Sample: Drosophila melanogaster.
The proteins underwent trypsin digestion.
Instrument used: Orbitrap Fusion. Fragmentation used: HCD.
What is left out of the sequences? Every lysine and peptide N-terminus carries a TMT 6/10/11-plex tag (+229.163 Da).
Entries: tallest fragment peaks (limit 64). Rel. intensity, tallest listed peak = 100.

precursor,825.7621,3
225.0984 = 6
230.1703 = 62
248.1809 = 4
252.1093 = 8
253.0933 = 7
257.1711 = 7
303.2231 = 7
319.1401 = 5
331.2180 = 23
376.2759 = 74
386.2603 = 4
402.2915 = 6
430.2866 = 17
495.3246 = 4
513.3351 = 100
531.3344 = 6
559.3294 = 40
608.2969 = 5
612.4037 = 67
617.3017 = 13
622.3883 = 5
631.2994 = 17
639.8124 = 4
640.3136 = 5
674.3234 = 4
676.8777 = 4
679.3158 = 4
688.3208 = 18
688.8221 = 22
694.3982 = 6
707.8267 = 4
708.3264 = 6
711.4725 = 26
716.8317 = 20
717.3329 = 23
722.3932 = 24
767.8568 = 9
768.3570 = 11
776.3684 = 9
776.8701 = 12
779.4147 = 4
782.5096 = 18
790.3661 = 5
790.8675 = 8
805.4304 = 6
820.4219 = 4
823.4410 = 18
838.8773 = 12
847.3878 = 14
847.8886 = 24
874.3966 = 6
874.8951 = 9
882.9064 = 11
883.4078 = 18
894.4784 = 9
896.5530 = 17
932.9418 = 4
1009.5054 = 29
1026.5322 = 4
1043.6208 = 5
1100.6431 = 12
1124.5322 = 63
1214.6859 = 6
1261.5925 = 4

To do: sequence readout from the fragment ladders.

The precursor at m/z 825.7621, charge 3+, has a neutral mass of 2474.264 Da.

Reading from the C-terminal end, the y series starts at water plus a proton (19.018):
y1 376.2759: +357.2581 = K(+229.16)
y2 513.3351: +137.0592 = H
y3 612.4037: +99.0686 = V
y4 711.4725: +99.0688 = V
y5 782.5096: +71.0371 = A
y6 896.5530: +114.0434 = N
y7 1043.6208: +147.0678 = F
y8 1100.6431: +57.0223 = G
y9 1214.6859: +114.0428 = N
MH+ minus the last y ion: 1260.59 = a stretch that the mass alone does not identify

b series, N-terminal end first, starting from the mass of a proton (1.007):
b1 331.2180: +330.2107 = T with the terminal +229.16
b2 430.2866: +99.0686 = V
b3 559.3294: +129.0428 = E
b4 722.3932: +163.0638 = Y
b5 823.4410: +101.0478 = T
b6 894.4784: +71.0374 = A
b7 1009.5054: +115.0270 = D
b8 1124.5322: +115.0268 = D
b9 1261.5925: +137.0603 = H

Spectrum assigned to TVEYTADDHNGFNAVVHK (calc. 2474.260 Da).

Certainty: confident
Peak assignments:
| m/z | ion |
|---|---|
| 225.10 | internal DH-CO |
| 230.17 | intact tag |
| 252.11 | internal HN |
| 253.09 | internal DH |
| 257.17 | y2^2+ |
| 303.22 | a1 |
| 319.14 | internal NGF |
| 331.22 | b1 |
| 376.28 | y1 |
| 402.29 | a2 |
| 430.29 | b2 |
| 495.32 | y2-H2O |
| 513.34 | y2 |
| 531.33 | a3 |
| 559.33 | b3 |
| 612.40 | y3 |
| 631.30 | b9^2+ |
| 679.32 | b10-H2O^2+ |
| 688.32 | b10^2+ |
| 688.82 | b10^2+ 13C |
| 694.40 | a4 |
| 707.83 | b11-H2O^2+ |
| 708.33 | b11-H2O^2+ 13C |
| 711.47 | y4 |
| 716.83 | b11^2+ |
| 717.33 | b11^2+ 13C |
| 722.39 | b4 |
| 782.51 | y5 |
| 790.37 | b12^2+ |
| 790.87 | b12^2+ 13C |
| 805.43 | b5-H2O |
| 823.44 | b5 |
| 838.88 | b13-NH3^2+ |
| 847.39 | b13^2+ |
| 847.89 | b13^2+ 13C |
| 874.40 | b14-NH3^2+ |
| 874.90 | b14-NH3^2+ 13C |
| 882.91 | b14^2+ |
| 883.41 | b14^2+ 13C |
| 894.48 | b6 |
| 896.55 | y6 |
| 1009.51 | b7 |
| 1043.62 | y7 |
| 1100.64 | y8 |
| 1124.53 | b8 |
| 1214.69 | y9 |
| 1261.59 | b9 |